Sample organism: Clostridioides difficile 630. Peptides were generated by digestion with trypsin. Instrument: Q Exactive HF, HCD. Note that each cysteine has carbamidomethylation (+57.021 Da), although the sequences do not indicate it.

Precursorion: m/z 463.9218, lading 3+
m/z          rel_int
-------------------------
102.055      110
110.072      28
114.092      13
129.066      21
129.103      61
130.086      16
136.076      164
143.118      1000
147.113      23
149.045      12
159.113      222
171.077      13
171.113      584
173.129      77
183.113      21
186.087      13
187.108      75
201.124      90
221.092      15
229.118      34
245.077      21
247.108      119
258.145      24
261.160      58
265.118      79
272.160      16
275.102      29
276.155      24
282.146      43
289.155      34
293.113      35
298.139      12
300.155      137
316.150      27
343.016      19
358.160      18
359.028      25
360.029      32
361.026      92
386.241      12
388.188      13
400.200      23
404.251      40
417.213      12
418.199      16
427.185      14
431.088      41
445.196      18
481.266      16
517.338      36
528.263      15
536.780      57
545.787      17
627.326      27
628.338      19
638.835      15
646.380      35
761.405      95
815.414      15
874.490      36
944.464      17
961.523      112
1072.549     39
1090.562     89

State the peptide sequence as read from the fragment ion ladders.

With a charge of 3+, the precursor at m/z 463.9218 amounts to 1388.744 Da as a neutral molecule.

y series, C-terminal residue first, counted from water plus a proton (19.018):
y1 147.113: +128.095 = K
y2 276.155: +129.042 = E
y3 404.251: +128.096 = K
y4 517.338: +113.087 = L/I
y5 646.380: +129.042 = E
y6 761.405: +115.025 = D
y7 874.490: +113.085 = L/I
y8 961.523: +87.033 = S
y9 1090.562: +129.039 = E
Subtract the last y ion from the whole peptide (MH+): 299.19 = unidentified residues

These singly charged ions give only part of the sequence: (299.19 Da)ESLDELKEK. L is written for L/I.

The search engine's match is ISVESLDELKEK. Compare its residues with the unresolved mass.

299.19: ISV, 299.185 by calculation
Calculated mass 1388.740 Da; observed 1388.744 Da.

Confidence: high, 99%
Annotation: [(102.055, "E immonium"), (129.103, "y1-H2O"), (130.086, "y1-NH3"), (147.113, "y1"), (173.129, "a2"), (183.113, "b2-H2O"), (201.124, "b2"), (258.145, "y2-H2O"), (276.155, "y2"), (298.139, "int SVE-H2O"), (316.150, "int SVE"), (358.160, "int LDE"), (386.241, "y3-H2O"), (404.251, "y3"), (445.196, "int ESLD"), (481.266, "y8^2"), (517.338, "y4"), (536.780, "y9-H2O^2"), (545.787, "y9^2"), (638.835, "y11^2"), (646.380, "y5"), (761.405, "y6"), (874.490, "y7"), (961.523, "y8"), (1072.549, "y9-H2O"), (1090.562, "y9")]